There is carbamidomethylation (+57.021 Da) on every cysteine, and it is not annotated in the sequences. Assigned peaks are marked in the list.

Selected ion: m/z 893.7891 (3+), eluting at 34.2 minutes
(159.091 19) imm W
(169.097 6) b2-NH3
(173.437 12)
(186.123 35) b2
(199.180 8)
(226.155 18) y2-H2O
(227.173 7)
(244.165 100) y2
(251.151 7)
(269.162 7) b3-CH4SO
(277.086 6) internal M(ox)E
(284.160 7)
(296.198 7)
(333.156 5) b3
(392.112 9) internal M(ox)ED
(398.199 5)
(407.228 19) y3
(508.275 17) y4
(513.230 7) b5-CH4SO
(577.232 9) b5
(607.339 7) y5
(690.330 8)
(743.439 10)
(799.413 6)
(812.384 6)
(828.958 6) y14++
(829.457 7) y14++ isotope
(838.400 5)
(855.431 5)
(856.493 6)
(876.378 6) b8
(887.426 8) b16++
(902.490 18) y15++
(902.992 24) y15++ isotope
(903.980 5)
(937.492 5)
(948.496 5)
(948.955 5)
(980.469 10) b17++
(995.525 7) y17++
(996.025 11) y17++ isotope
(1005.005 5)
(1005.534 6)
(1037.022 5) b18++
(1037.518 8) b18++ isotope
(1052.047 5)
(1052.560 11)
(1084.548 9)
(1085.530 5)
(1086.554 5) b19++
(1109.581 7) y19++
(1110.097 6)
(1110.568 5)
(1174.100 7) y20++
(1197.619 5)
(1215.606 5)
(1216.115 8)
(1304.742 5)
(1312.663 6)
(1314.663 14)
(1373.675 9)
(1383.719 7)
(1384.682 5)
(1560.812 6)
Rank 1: GKM(ox)EDIADFPVRPSDVWIVTYPK, almost certain
Molecular formula: C123H187N29O36S | Precursor error: +1.5 ppm | Explained intensity: 62% | Bonds covered: 13 of 22 | Residues the ladder does not order: G1-K2, A7-D8, P10-V16, P22-K23

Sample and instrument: Sample from Mus musculus. The study tests whether a peripheral nerve crush injury triggers dystonia-like movement in mice carrying the DYT-TOR1A knock-in mutation, compared with wild-type mice. Cortex, striatum and cerebellum from injured and naive animals were profiled by proteomics as part of a multi-omic analysis. Sample conditions: material: cerebral cortex; treatment: naive (no nerve injury); fraction: 5. The sample was digested using trypsin. Fragment spectra were generated by HCD and measured on Orbitrap Fusion.